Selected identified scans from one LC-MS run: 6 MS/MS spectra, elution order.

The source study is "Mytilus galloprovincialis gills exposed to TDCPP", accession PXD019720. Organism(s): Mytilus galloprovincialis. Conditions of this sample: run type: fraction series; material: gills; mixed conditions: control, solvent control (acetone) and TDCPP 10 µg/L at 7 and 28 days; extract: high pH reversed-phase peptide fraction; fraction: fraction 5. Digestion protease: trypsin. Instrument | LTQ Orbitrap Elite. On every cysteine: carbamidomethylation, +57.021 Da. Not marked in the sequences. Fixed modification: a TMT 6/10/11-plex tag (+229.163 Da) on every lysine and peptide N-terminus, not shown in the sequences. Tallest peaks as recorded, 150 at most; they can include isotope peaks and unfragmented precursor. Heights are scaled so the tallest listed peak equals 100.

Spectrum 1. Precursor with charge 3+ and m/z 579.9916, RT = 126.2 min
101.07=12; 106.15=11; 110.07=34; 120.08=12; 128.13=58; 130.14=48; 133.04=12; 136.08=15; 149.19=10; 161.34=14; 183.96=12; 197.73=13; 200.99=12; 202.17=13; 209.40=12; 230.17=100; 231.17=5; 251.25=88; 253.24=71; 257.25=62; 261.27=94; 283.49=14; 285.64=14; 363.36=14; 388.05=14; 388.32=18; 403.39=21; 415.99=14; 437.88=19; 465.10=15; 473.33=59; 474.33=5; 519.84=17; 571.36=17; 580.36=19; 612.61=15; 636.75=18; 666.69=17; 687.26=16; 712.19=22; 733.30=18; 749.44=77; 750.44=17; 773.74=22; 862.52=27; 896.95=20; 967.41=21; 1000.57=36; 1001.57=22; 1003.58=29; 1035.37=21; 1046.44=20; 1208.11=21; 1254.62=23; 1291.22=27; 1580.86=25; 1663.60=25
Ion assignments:
473.33	y2+ +PK
749.44	b5+
862.52	b6+ +I
133.04	imm. C(cam)
136.08	imm. Y
230.17	cleaved tag
128.13	reporter ion
130.14	reporter ion
231.17	cleaved tag 13C
474.33	y2+ 13C
750.44	b5+ 13C
Match: LVSYGIAGCDPK (confidence 0.90)
Error: -0.4 ppm | Share of listed intensity explained: 28% | Residues whose order the peaks leave open: L1-G5, A7-D10, P11-K12

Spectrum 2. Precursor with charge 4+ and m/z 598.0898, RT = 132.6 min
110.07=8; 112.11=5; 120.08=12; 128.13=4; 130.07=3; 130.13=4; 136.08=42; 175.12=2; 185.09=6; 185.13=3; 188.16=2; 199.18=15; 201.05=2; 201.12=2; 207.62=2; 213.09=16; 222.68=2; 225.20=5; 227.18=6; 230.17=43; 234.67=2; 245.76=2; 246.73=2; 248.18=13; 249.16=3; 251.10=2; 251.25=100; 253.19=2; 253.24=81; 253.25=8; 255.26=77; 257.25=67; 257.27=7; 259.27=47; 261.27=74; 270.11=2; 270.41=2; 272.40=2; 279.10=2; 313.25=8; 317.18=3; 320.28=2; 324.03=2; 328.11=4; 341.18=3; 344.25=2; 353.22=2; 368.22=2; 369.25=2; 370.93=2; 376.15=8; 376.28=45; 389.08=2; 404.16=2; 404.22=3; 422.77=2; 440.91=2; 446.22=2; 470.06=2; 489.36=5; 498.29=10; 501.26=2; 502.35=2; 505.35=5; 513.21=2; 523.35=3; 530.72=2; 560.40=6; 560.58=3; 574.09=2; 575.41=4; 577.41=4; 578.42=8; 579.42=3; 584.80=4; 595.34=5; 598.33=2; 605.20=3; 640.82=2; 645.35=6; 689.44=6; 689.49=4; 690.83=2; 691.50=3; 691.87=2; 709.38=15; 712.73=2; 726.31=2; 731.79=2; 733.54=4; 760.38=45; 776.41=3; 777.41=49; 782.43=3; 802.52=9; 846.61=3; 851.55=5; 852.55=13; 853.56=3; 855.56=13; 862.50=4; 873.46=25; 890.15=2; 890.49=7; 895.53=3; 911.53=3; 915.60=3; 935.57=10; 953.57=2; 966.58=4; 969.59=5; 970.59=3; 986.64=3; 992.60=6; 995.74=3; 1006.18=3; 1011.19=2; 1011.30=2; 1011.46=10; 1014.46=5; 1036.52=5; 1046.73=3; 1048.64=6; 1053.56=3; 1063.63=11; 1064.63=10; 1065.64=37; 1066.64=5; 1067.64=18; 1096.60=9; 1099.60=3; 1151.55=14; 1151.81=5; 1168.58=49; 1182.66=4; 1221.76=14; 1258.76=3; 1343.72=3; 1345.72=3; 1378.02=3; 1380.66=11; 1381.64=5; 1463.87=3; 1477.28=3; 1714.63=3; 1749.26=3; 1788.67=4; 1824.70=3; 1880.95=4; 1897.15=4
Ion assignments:
376.28	y1+ +K
733.54	y2+ +K
846.61	y3+ +L
505.35	y4++ +Y
1221.76	y6+ +PD
777.41	b4+
890.49	b5+ +L
1053.56	b6+ +Y
1168.58	b7+ +D
584.80	b7++
1380.66	b9+ +PD
690.83	b9++
498.29	b2-NH3+
249.16	b2-H2O++
645.35	b3-NH3+
760.38	b4-NH3+
873.46	b5-NH3+
1036.52	b6-NH3+
1151.55	b7-NH3+
862.50	a5+
328.11	int. DPD
376.15	int. YDP
120.08	imm. F
136.08	imm. Y
230.17	cleaved tag
128.13	reporter ion
130.13	reporter ion
Match: REFDLYDPDYLKK (confidence 0.99)
Error: +0.1 ppm | Share of listed intensity explained: 30% | Protein match: RIB43A-like with coiled-coils protein 2 (MGAL_10B031858, A0A8B6FBZ7) | Residues whose order the peaks leave open: R1-D4, P8-D9

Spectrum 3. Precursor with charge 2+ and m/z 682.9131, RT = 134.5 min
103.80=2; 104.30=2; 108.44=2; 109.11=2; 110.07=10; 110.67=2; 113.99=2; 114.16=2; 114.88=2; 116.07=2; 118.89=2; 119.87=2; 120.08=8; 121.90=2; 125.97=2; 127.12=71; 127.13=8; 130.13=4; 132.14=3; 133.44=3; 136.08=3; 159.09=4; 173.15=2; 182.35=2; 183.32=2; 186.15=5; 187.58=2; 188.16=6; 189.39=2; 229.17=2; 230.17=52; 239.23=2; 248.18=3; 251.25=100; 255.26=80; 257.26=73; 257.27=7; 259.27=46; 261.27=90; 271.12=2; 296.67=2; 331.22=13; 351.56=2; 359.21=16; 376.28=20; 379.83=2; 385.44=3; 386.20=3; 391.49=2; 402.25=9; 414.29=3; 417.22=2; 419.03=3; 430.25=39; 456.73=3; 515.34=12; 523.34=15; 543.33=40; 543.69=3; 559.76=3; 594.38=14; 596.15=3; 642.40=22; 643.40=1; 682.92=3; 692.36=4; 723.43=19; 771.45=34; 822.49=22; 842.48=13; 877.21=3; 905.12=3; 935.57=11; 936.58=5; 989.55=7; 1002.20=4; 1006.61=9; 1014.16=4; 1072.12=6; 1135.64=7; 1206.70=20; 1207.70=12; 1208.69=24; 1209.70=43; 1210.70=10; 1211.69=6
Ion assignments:
376.28	y1+ +K
523.34	y2+ +F
594.38	y3+ +A
723.43	y4+ +E
822.49	y5+ +V
935.57	y6+ +I
1006.61	y7+ +A
359.21	b1+ +E
430.25	b2+ +A
543.33	b3+ +I
642.40	b4+ +V
771.45	b5+ +E
842.48	b6+ +A
989.55	b7+ +F
331.22	a1+
402.25	a2+
515.34	a3+
682.92	p++
120.08	imm. F
230.17	cleaved tag
127.12	reporter ion
127.13	reporter ion
130.13	reporter ion
643.40	b4+ 13C
936.58	y6+ 13C
Match: EAIVEAFK (confidence 0.99)
Error: -0.0 ppm | Share of listed intensity explained: 42% | Protein match: EF-hand domain-containing protein (MGAL_10B062908, A0A8B6CHJ2) | Residues whose order the peaks leave open: none

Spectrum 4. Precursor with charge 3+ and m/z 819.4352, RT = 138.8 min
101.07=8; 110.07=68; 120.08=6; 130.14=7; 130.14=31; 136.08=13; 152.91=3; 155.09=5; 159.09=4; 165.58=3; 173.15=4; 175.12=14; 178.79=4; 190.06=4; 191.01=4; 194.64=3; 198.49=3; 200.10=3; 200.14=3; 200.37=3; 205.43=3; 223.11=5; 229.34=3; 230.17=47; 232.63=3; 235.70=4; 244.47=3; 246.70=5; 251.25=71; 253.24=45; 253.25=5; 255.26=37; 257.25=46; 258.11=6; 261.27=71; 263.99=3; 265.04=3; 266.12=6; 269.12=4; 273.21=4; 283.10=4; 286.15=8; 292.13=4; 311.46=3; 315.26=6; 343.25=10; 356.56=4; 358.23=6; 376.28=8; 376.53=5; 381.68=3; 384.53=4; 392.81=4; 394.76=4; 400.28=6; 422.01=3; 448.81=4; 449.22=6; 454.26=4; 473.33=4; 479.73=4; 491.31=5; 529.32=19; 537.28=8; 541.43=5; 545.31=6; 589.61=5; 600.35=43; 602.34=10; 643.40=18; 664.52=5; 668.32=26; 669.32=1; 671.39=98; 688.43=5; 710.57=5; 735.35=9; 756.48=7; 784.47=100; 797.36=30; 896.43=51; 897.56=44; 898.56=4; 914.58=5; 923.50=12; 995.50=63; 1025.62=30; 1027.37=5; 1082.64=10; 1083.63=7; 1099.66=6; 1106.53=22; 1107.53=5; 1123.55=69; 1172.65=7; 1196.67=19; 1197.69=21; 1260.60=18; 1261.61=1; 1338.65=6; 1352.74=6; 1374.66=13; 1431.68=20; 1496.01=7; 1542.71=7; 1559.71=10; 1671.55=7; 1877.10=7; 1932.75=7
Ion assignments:
175.12	y1+ +R
537.28	y4+ +AYQ
668.32	y5+ +M
797.36	y6+ +E
896.43	y7+ +V
995.50	y8+ +V
1123.55	y9+ +Q
1260.60	y10+ +H
1374.66	y11+ +N
1431.68	y12+ +G
343.25	b1+ +L
400.28	b2+ +G
529.32	b3+ +E
600.35	b4+ +A
671.39	b5+ +A
784.47	b6+ +L
897.56	b7+ +L
1025.62	b8+ +Q
1082.64	b9+ +G
1196.67	b10+ +N
286.15	y2-NH3+
449.22	y3-NH3+
1106.53	y9-NH3+
1542.71	y13-NH3+
315.26	a1+
643.40	a5+
756.48	a6+
258.11	int. GEA
266.12	int. HQ
292.13	int. YQ
101.07	imm. Q
110.07	imm. H
136.08	imm. Y
230.17	cleaved tag
130.14	reporter ion
130.14	reporter ion
669.32	y5+ 13C
898.56	b7+ 13C
1107.53	y9-NH3+ 13C
1261.61	y10+ 13C
Match: LGEAALLQGNHQVVEMAYQR (confidence 0.99)
Error: -0.3 ppm | Share of listed intensity explained: 62% | Protein match: Coatomer subunit alpha (MGAL_10B085042, A0A8B6EAM9) | Residues whose order the peaks leave open: A17-Q19

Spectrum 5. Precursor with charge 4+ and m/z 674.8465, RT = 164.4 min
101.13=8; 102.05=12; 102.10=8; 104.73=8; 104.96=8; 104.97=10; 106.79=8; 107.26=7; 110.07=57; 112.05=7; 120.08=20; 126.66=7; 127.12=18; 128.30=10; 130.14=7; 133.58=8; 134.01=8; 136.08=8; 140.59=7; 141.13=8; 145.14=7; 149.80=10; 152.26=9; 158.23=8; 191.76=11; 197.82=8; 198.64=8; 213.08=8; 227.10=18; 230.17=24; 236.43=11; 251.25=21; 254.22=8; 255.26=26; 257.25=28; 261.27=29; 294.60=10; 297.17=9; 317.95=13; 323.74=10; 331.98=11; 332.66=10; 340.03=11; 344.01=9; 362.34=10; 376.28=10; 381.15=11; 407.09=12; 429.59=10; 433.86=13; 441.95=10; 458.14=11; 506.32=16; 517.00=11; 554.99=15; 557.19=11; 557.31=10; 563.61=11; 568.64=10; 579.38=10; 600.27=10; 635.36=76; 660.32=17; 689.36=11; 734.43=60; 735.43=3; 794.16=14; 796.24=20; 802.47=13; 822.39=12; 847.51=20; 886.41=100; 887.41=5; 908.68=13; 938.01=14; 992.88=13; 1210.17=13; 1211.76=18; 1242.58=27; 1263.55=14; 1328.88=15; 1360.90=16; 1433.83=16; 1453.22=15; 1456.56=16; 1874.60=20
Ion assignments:
660.32	y5+
886.41	y7+ +PE
1242.58	y10+ +NEL
506.32	b2+ +IY
635.36	b3+ +E
734.43	b4+ +V
847.51	b5+ +L
381.15	int. HNE
102.05	imm. E
110.07	imm. H
120.08	imm. F
136.08	imm. Y
230.17	cleaved tag
127.12	reporter ion
130.14	reporter ion
735.43	b4+ 13C
887.41	y7+ 13C
Match: IYEVLNNELHNELPEFHNSR (confidence 0.90)
Error: +0.4 ppm | Share of listed intensity explained: 37% | Protein match: Amphiphysin (MGAL_10B030409, A0A8B6E4C0) | Residues whose order the peaks leave open: I1-Y2, N6-H10, N11-L13, P14-E15, F16-R20

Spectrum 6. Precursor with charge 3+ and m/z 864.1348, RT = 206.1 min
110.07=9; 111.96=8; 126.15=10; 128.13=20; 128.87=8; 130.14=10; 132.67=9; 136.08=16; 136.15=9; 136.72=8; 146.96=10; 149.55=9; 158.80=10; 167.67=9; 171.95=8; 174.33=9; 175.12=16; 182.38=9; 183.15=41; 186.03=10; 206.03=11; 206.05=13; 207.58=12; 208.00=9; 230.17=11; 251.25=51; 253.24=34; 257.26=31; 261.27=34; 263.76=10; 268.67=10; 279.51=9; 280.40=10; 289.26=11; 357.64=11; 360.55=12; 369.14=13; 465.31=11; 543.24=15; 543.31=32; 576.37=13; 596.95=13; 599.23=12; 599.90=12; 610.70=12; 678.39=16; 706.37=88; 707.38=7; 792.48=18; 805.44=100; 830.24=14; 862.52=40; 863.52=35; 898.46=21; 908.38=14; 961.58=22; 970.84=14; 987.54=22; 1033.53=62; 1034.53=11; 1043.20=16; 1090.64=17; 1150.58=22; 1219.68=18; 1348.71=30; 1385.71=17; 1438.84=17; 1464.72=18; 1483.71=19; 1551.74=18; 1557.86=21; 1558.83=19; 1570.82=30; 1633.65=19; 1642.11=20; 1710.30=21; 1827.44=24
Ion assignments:
175.12	y1+ +R
678.39	y6+
862.52	y8+ +AI
961.58	y9+ +V
1557.86	y14+
543.31	b3+ +QGQ
706.37	b4+ +Y
805.44	b5+ +V
1033.53	b7+ +PM
136.08	imm. Y
230.17	cleaved tag
128.13	reporter ion
130.14	reporter ion
707.38	b4+ 13C
863.52	y8+ 13C
1034.53	b7+ 13C
Match: QGQYVPMPIEEQVAIIYAGVR (confidence 0.90)
Error: -0.1 ppm | Share of listed intensity explained: 34% | Protein match: ATP synthase subunit alpha (MGAL_10B056553, A0A8B6CRC1) | Residues whose order the peaks leave open: Q1-Q3, P6-M7, P8-Q12, A14-I15, I16-V20